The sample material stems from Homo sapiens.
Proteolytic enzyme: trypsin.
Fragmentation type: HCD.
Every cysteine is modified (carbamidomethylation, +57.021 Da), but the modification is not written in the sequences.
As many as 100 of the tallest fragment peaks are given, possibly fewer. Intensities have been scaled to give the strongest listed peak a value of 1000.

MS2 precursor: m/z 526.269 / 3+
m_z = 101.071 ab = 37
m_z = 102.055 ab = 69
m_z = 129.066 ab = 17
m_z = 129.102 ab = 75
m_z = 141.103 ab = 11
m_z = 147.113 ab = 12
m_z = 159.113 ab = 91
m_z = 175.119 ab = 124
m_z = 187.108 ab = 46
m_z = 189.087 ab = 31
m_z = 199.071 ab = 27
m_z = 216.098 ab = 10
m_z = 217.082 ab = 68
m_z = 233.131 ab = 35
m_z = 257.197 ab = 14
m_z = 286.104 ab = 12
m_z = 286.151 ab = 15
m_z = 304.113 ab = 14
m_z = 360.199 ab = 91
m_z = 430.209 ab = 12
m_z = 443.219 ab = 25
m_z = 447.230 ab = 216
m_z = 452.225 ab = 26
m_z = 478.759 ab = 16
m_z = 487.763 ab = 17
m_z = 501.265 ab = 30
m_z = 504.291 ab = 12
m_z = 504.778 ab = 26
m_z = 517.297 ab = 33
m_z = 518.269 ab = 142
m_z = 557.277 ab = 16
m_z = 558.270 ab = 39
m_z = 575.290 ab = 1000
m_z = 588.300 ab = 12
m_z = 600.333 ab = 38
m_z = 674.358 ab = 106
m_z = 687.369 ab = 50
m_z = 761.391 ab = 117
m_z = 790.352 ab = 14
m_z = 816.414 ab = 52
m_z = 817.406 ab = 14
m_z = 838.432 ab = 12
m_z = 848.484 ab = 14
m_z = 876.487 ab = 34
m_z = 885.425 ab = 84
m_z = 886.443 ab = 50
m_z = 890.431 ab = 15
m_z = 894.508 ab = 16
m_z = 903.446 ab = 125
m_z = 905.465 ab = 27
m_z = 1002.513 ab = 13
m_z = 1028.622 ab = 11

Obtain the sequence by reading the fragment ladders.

From precursor m/z 526.269 and charge 3+, the neutral mass comes to 1575.785 Da.

y-ion series, C-terminus onward, starting at 19.018 (water plus a proton):
y1 175.119: +156.101 = R
y3 360.199: +185.080 = maybe A + N, or G + Q; order not shown
y4 447.230: +87.031 = S
y5 518.269: +71.039 = A
y6 575.290: +57.021 = G
y7 674.358: +99.068 = V
y8 761.391: +87.033 = S
y9 890.431: +129.040 = E
The last y ion falls 686.36 short of MH+, which corresponds to unidentified residues

Beginning at a proton (1.007), read the b ions from the N-terminus:
b2 257.197: +256.190 = possibly K + K
b4 501.265: +244.068 = maybe D + E; order not shown
b5 600.333: +99.068 = V
b6 687.369: +87.036 = S
b7 816.414: +129.045 = E
b8 903.446: +87.032 = S
b9 1002.513: +99.067 = V

That gives <gap 256.190><gap 244.068>VSESVGAS<gap 185.080>R; these steps do not settle the rest.

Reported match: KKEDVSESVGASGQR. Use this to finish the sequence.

256.190 = KK (calculated 256.190)
244.068 = ED (calculated 244.070)
185.080 = GQ (calculated 185.080)
The peptide's calculated mass is 1575.785 Da.

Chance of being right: 0.99
Fragment annotation: immonium Q at 101.071, immonium E at 102.055, internal-GA at 129.066, b2^2+ at 129.102, internal-VS-CO at 159.113, y1 at 175.119, internal-VS at 187.108, internal-SE-CO at 189.087, internal-SE-H2O at 199.071, internal-GAS at 216.098, internal-SE at 217.082, b2 at 257.197, internal-SES-H2O at 286.104, y2-NH3 at 286.151, internal-SES at 304.113, y3 at 360.199, y4-NH3 at 430.209, b8-H2O^2+ at 443.219, y4 at 447.230, b8^2+ at 452.225, b4 at 501.265, y5 at 518.269, y6-H2O at 557.277, y6 at 575.290, b5 at 600.333, y7 at 674.358, b6 at 687.369, y8 at 761.391, b7 at 816.414, b8-H2O at 885.425, y9 at 890.431, b8 at 903.446, b9 at 1002.513